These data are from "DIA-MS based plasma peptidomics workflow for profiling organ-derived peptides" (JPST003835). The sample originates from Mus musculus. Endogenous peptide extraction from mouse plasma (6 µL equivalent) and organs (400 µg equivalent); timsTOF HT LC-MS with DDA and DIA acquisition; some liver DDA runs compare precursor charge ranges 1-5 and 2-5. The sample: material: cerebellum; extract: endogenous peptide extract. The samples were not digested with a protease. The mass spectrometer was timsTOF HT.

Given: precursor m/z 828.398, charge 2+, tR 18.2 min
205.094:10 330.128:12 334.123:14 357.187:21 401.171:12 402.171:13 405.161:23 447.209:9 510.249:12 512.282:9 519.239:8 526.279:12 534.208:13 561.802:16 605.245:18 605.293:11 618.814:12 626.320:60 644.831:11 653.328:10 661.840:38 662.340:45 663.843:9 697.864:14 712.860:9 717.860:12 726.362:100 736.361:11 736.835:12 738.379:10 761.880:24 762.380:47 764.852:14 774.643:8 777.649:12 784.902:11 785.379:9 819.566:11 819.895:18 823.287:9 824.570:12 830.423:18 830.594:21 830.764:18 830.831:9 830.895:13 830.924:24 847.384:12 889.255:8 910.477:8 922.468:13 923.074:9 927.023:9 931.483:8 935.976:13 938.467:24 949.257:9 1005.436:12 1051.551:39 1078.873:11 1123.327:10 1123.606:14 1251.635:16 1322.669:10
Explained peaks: y3 +EAD = 334.123, y4 +A = 405.161, y5 +E = 534.208, y6 +A = 605.245, b3 +AER = 357.187, b8 = 938.467, b9 +I = 1051.551, b9(2+) = 526.279, b10(2+) +A = 561.802, b11 +E = 1251.635, b11(2+) = 626.320, b12 +A = 1322.669, b12(2+) = 661.840, b13(2+) +E = 726.362, b14(2+) +A = 761.880, b12-NH3(2+) = 653.328, a8 = 910.477, p-NH3(2+) = 819.895, internal-EAE = 330.128, b12(2+)+i = 662.340
Putative IDs:
1. AERPLNEQIAEAEAD 0.99
Calculated mass: 1654.7798 Da | Backbone bonds with an ion: 8 of 14 | Species: Mus musculus | Measured neutral mass: 1654.781 Da | Residues whose order the peaks leave open: A1-R3, P4-Q8